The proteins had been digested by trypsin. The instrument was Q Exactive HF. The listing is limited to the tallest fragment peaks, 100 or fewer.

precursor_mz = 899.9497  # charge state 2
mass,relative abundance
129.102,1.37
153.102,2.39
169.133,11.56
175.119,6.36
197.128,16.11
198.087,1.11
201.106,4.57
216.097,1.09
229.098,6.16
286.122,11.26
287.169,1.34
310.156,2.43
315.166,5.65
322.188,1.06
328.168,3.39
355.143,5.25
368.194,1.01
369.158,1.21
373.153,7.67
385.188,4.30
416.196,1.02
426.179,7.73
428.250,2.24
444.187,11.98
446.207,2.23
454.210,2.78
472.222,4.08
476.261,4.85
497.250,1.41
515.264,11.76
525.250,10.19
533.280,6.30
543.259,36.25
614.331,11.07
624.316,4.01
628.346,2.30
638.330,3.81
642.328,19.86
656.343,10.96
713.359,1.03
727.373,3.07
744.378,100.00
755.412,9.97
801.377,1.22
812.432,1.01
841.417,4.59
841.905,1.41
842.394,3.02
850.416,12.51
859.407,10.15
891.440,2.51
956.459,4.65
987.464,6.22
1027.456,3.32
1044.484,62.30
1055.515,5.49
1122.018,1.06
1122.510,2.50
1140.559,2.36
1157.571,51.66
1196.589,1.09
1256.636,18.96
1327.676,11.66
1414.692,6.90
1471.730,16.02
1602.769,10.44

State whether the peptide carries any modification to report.
No.

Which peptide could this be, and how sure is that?
VPMGSAVIGQDPNGPGFR
Assignment confidence: secure, 99%

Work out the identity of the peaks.
169.133	a2
175.119	y1
197.128	b2
198.087	int. GSA-18
201.106	int. PM-28
216.097	int. GSA
229.098	int. PM
286.122	int. PMG
310.156	b3-18
315.166	int. GSAV
322.188	y2
328.168	b3
373.153	int. PMGS
385.188	b4
454.210	b5-18
472.222	b5
476.261	y4
515.264	a6
525.250	b6-18
533.280	y5
543.259	b6
614.331	a7
624.316	b7-18
642.328	b7
744.378	y7
755.412	b8
812.432	b9
841.417	y17-18^2
841.905	y17-17^2
850.416	y17^2
859.407	y8
891.440	parent-17^2
987.464	y9
1027.456	y10-17
1044.484	y10
1055.515	b11
1157.571	y11
1256.636	y12
1327.676	y13
1471.730	y15
1602.769	y16

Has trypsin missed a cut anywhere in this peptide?
Missed cleavages: none.

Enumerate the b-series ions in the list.
b2, b3, b4, b5, b6, b7, b8, b9 and b11.